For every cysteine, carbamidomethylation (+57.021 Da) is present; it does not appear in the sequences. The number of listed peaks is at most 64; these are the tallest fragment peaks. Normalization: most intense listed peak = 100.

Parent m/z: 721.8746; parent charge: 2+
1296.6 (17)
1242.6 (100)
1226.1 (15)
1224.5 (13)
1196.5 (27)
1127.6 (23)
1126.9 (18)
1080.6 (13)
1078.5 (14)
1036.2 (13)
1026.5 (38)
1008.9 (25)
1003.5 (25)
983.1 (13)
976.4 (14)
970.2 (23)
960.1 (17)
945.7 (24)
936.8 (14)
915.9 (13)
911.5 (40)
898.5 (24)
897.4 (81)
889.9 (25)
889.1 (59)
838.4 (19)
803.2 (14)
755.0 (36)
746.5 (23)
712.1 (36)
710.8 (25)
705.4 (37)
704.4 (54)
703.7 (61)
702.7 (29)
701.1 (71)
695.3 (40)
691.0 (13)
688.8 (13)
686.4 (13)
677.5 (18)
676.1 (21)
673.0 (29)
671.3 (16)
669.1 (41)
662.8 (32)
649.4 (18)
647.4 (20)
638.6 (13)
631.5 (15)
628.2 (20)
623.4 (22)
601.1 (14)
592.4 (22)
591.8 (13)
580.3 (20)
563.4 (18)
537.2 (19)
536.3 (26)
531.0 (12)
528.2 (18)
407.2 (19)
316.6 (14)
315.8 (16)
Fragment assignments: {"407.2": "y3", "528.2": "b5-H2O", "536.3": "y4", "647.4": "b6", "649.4": "y5", "897.4": "y7", "898.5": "y7 iso1", "1026.5": "y8", "1127.6": "y9", "1242.6": "y10", "1296.6": "b11"}
What it could be:
#1 SIDTETFLEFLK (0.99)
Monoisotopic mass: 1441.7341 Da
Error: +0.4 ppm
Matched intensity: 23%
Backbone bonds with an ion: 9 of 11
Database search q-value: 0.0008
From protein: Leucine aminopeptidase (LKHA4, Q84TA3)
Position in protein: 427-438
Precursor neutral mass: 1441.735 Da

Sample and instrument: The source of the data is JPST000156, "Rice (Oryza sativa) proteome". Organism: Oryza sativa. Conditions of this sample: material: undifferentiated cultured cells; extract: tryptic digest. Enzyme: trypsin. MS instrument: LTQ Orbitrap. Fragment masses are of low resolution, good to about 0.5 m/z.